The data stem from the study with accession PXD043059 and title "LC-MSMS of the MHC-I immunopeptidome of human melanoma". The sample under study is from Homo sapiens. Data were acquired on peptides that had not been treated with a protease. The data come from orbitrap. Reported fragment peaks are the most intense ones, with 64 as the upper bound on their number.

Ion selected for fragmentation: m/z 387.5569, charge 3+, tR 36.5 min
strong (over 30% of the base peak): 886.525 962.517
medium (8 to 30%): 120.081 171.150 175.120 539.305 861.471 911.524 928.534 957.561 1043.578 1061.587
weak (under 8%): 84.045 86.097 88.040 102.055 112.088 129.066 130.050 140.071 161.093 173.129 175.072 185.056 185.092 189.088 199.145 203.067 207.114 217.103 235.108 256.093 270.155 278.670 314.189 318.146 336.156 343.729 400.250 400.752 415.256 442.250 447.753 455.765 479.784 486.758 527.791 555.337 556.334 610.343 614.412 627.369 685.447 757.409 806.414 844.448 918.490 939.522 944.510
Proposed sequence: VVTSFAPQRR (99%)
Mods: none | Molecular formula: C51H85N17O14 | Calculated mass: 1159.6462 Da | Matched intensity: 64% | Protein's organism: Homo sapiens
Ions assigned:
ion	m/z
immonium Q-NH3	84.045
immonium R-NH3	112.088
immonium F	120.081
internal TS-CO	161.093
a2	171.150
y1	175.120
internal TS	189.088
b2	199.145
internal SF-CO	207.114
internal SF	235.108
y4-NH3++	270.155
y4++	278.670
y5++	314.189
internal TSF-H2O	318.146
internal TSF	336.156
y3-NH3	442.250
y4-NH3	539.305
y4	556.334
y5-NH3	610.343
y5	627.369
y6-NH3	757.409
y7-NH3	844.448
y7	861.471
y8-H2O	944.510
y8	962.517
y9-H2O	1043.578
y9	1061.587